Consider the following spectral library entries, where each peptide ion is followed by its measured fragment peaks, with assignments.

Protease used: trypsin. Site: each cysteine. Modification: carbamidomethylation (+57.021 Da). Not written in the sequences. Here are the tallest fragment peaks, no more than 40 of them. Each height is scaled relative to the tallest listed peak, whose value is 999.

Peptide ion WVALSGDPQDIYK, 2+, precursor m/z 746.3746
86.094|150 <imm(L/I)>
129.102|138 <y1-H2O>
130.068|174
132.080|100
136.067|224
147.111|100 <y1>
159.089|318 <a1>
170.056|87
184.107|101
186.128|304
187.084|188
196.113|125
198.125|138
201.121|88
213.138|328
226.115|263
241.134|784
244.089|88
258.158|834 <a2>
270.107|151 <internal GDP>
286.154|418 <b2>
310.173|175 <y2>
312.171|188
324.122|126
340.166|89
341.146|999 <internal DPQ>
357.186|179 <b3>
426.238|151
437.201|88
454.232|163 <internal PQDI>
465.161|86
507.240|124
538.298|100 <y4>
589.297|100
600.242|87
734.374|112
763.406|430 <y6>
1022.499|101 <y9>
1091.536|100
1206.615|87 <y11>
Certainty: 99%